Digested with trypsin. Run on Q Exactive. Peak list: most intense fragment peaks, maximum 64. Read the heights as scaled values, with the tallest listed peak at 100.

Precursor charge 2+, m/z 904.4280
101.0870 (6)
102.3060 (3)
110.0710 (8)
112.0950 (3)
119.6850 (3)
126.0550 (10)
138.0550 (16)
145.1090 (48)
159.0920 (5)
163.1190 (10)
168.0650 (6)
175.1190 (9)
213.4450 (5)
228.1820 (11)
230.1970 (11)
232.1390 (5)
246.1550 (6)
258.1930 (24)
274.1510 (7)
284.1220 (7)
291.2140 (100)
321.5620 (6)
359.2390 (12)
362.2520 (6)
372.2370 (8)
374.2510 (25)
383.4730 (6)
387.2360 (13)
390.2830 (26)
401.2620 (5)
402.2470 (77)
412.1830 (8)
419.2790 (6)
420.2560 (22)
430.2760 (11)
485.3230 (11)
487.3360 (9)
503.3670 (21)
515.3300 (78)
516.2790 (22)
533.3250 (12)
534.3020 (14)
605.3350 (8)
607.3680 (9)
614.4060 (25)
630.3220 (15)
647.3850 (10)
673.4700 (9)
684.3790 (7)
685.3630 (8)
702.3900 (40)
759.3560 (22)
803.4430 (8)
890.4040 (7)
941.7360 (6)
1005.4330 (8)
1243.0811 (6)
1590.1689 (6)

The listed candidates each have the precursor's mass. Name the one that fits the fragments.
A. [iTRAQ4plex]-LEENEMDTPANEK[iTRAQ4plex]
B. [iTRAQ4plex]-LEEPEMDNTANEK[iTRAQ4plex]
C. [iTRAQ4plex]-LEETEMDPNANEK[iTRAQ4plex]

Answer: A, [iTRAQ4plex]-LEENEMDTPANEK[iTRAQ4plex].

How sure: 90%
Peaks accounted for:
cleaved tag 145.1090
a1 230.1970
b1 258.1930
y1 291.2140
a2 359.2390
b2 387.2360
y2-H2O 402.2470
int(PANE) 412.1830
y2 420.2560
b3 516.2790
y3 534.3020
y4 605.3350
b4 630.3220
y5-H2O 684.3790
y5-NH3 685.3630
y5 702.3900
b5 759.3560
y6 803.4430
b6 890.4040
b7 1005.4330